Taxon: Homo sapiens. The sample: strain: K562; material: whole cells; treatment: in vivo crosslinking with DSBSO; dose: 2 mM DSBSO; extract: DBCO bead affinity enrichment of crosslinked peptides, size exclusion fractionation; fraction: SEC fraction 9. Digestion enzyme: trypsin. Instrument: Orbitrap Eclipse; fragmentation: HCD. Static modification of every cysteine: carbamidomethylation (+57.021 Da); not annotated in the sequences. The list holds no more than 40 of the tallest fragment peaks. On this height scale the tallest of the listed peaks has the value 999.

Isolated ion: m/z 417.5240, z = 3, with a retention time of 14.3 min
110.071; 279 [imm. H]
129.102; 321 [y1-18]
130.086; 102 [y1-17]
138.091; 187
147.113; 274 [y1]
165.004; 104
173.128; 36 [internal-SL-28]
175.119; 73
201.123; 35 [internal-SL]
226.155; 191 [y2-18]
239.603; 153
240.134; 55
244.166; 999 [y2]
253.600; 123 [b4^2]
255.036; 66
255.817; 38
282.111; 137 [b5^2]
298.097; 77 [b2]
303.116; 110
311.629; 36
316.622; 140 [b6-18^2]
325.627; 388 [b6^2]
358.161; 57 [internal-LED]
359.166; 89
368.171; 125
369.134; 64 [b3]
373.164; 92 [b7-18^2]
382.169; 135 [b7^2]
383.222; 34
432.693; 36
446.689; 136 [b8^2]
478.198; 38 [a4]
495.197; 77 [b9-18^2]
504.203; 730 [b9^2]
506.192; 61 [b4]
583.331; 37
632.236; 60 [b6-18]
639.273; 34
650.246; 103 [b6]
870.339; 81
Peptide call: HCAHGSLEDPK 0.99
Modifications: only the fixed ones
Formula: C51H79N17O18S
Calculated mass: 1249.5510 Da
Bond coverage: 9 of 10
Protein: Ubiquitin-associated domain-containing protein 1 (UBAC1, Q9BSL1)
Neutral mass: 1249.550 Da
Residues the ladder does not order: H1-C2